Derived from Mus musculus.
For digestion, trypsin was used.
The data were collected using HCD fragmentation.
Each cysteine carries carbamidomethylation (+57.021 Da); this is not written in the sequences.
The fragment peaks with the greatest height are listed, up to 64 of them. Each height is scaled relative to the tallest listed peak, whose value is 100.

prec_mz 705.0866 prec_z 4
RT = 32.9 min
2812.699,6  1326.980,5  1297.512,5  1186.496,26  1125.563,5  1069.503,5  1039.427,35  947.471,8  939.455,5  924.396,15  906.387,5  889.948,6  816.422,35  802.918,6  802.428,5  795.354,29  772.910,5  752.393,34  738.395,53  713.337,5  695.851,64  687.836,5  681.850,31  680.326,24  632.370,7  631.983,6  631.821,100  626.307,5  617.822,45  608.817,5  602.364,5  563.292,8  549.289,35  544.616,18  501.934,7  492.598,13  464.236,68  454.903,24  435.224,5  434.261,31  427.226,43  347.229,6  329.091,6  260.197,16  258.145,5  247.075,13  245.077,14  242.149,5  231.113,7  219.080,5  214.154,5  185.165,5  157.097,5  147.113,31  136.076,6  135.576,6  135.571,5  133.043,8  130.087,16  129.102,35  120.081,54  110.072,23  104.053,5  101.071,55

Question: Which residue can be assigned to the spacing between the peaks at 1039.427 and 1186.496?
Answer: The match is phenylalanine (F): gap 147.069, residue mass 147.068.

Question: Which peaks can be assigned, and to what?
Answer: y1+ +K = 147.113, y2+ +L = 260.197, y3+ +S = 347.229, y4+ +S = 434.261, y5+ +D = 549.289, y6+ +M = 680.326, y7+ +D = 795.354, y8+ +E = 924.396, y9+ +D = 1039.427, y10+ +F = 1186.496, b11++ = 563.292, b12++ +H = 631.821, b13++ +Q = 695.851, b13+++ = 464.236, b14++ +I = 752.393, b14+++ = 501.934, b15++ +Q = 816.422, b15+++ = 544.616, b16++ +F = 889.948, b17++ +D = 947.471, b17+++ = 631.983, b19++ +ED = 1069.503, b19+++ = 713.337, y1-H2O+ = 129.102, y1-NH3+ = 130.087, y8-H2O+ = 906.387, a2+ = 157.097, int QI-CO = 214.154, int DM-CO = 219.080, int QI = 242.149, int DE = 245.077, int DM = 247.075, immonium Q = 101.071, immonium M = 104.053, immonium H = 110.072, immonium F = 120.081

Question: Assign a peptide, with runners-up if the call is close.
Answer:
  SPSGRASTRPQHQIQFDEDMDSSLK (prob. 0.99)

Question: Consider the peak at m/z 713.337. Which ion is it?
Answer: Ion b19+++ is the peak at m/z 713.337: the first 19 residues (SPSGRASTRPQHQIQFDED), charge 3+.

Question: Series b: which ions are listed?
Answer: b11, b12, b13, b14, b15, b16, b17 and b19.

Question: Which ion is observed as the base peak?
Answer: The ion at m/z 631.821 is b12++, corresponding to the first 12 residues (SPSGRASTRPQH), charge 2+.